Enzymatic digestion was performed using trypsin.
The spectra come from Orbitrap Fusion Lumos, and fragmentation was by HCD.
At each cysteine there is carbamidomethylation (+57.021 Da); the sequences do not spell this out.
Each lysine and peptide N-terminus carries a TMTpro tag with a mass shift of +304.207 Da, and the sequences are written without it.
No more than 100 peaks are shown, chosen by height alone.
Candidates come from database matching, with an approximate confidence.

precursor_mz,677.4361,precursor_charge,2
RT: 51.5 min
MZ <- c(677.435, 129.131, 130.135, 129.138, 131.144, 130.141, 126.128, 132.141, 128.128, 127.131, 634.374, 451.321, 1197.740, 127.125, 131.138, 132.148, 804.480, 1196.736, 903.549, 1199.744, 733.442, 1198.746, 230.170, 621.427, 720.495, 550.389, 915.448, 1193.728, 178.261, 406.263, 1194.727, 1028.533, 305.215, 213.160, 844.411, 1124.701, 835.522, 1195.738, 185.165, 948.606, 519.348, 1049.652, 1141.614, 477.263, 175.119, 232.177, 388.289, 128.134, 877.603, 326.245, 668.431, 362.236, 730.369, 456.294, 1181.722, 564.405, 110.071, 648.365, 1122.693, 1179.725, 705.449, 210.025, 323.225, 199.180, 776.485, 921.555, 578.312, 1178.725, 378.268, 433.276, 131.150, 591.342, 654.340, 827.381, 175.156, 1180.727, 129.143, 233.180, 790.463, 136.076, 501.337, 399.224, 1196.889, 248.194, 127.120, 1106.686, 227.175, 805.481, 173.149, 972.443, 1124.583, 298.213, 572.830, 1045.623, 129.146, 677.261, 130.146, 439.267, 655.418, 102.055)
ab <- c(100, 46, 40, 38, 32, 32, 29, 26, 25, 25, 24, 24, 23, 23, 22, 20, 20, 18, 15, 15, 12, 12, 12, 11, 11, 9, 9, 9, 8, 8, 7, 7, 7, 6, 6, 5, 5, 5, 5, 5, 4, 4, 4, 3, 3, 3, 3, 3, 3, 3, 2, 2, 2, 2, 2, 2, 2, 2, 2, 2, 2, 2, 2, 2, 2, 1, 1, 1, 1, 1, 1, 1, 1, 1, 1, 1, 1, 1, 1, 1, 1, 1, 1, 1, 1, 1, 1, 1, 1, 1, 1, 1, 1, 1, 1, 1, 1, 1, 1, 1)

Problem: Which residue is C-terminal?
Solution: K, that is, lysine.

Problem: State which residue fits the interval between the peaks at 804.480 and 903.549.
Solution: The gap equals 99.069 and corresponds to valine (V), which has a residue mass of 99.068.

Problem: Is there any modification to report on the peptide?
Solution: No, nothing to report.

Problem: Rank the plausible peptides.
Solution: {"TLDVAVK": 0.99}

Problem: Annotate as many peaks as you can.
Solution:
p 2+	677.435
reporter ion	129.131
reporter ion	130.135
reporter ion	129.138
reporter ion	131.144
reporter ion	130.141
reporter ion	126.128
reporter ion	132.141
reporter ion	128.128
reporter ion	127.131
b3	634.374
y1	451.321
reporter ion	127.125
reporter ion	131.138
reporter ion	132.148
b5	804.480
b6	903.549
b4	733.442
y3	621.427
y4	720.495
y2	550.389
b1	406.263
whole tag	305.215
y5	835.522
y6	948.606
b2	519.348
reporter ion	128.134
p-H2O 2+	668.431
a4	705.449
a5	776.485
a1	378.268
reporter ion	131.150
reporter ion	129.143
b2-H2O	501.337
int(LDVA)	399.224
reporter ion	127.120
b5 isotope	805.481
reporter ion	129.146
reporter ion	130.146

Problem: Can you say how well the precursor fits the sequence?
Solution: We calculate m/z 677.4335, so the error is +3.8 ppm.

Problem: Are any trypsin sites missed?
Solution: Zero missed sites.